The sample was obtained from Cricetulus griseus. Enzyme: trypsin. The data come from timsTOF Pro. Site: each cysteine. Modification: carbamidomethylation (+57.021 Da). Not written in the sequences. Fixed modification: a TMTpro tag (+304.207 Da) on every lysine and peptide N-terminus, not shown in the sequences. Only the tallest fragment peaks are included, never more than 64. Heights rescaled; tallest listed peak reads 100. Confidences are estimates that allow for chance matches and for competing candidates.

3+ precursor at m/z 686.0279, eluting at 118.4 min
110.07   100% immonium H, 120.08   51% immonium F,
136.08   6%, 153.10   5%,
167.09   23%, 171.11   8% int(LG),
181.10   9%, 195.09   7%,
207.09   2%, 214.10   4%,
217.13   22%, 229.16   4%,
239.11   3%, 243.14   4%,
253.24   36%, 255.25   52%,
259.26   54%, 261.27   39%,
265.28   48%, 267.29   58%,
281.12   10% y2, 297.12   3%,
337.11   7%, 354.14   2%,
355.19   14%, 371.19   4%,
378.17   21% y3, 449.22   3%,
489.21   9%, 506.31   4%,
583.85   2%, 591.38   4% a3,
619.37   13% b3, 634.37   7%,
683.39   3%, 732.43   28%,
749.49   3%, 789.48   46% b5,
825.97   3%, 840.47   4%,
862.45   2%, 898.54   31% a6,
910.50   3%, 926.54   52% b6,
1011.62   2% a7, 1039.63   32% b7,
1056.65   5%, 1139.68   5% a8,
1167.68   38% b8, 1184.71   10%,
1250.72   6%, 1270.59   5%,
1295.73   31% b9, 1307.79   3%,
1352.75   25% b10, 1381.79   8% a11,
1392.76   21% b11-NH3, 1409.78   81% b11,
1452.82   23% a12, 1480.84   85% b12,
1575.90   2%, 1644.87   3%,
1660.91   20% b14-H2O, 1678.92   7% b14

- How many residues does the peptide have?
  Peptide length = 17 residues.

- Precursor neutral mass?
  Subtract 1.00728 from the m/z and multiply the result by 3: 2055.062 Da.

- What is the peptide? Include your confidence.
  {"TNVLGHLQQGGAPTPFD": "near certain"}

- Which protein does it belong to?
  ATP-dependent 6-phosphofructokinase (Pfkl, A0A8C2M7T8), residues 655 to 671 (other genes whose proteins hold it: 1).

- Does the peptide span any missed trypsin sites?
  No missed sites.